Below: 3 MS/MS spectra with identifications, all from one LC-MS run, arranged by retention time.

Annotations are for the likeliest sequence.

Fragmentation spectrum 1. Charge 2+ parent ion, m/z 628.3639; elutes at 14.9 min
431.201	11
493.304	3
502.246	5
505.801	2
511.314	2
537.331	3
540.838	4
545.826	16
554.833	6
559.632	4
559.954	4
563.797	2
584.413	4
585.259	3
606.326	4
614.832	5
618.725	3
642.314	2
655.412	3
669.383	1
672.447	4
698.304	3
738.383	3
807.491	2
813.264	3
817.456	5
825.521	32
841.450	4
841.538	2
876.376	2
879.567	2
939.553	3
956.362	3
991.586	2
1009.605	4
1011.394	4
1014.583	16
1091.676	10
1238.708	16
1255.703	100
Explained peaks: y5 = 502.25, b11-H2O 2+ = 545.83, b11 2+ = 554.83, b6 = 655.41, b8 = 825.52, b10-H2O = 991.59, b10 = 1009.61, y10 = 1014.58
Shortlist:
1. LQVVKSVAPSVE [99%]

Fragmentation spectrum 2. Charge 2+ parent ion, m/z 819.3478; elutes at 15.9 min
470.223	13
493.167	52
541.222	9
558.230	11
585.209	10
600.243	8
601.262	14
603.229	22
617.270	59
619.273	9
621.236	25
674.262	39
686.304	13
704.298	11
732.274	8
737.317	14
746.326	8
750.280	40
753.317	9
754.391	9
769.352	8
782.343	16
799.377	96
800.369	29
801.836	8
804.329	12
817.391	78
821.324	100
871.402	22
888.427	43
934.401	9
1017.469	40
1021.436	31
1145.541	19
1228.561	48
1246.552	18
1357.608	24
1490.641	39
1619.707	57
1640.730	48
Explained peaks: b5-NH3 = 600.24, y5-H2O = 603.23, b5 = 617.27, y5 = 621.24, b6-H2O = 686.30, b6 = 704.30, y6-H2O = 732.27, y6 = 750.28, b7-H2O = 799.38, b7-NH3 = 800.37, b7 = 817.39, y7 = 821.32, b8-NH3 = 871.40, b8 = 888.43, y8 = 934.40, b9 = 1017.47, y9 = 1021.44, b10 = 1145.54, b11-H2O = 1228.56, b12-H2O = 1357.61, b13 = 1490.64
Shortlist:
1. NQNLM(ox)SIAEQTEDE [99%]

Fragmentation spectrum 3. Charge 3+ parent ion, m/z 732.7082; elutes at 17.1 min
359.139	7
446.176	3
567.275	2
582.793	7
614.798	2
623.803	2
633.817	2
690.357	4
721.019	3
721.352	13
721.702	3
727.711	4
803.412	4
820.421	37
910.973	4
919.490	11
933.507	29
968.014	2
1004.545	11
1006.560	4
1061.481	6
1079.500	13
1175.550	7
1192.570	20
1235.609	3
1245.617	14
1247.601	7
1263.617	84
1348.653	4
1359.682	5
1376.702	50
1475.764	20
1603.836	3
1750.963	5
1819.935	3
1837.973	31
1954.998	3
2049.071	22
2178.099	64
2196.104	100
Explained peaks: b12-NH3 2+ = 623.80, y6 = 721.35, y7 = 820.42, b17-NH3 2+ = 910.97, b17 2+ = 919.49, y8 = 933.51, b18 2+ = 968.01, y9 = 1004.55, b10-H2O = 1061.48, b10 = 1079.50, b11-NH3 = 1175.55, b11 = 1192.57, b12-H2O = 1245.62, b12 = 1263.62, b13-NH3 = 1359.68, b13 = 1376.70, b14 = 1475.76, b16 = 1750.96, b17 = 1837.97, y18 = 1955.00, b19 = 2049.07
Shortlist:
1. QITKYSGEGDLAIVKFSPNE [99%]

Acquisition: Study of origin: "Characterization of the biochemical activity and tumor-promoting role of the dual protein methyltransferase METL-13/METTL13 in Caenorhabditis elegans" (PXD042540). Derived from Caenorhabditis elegans. Digested with Glu-C.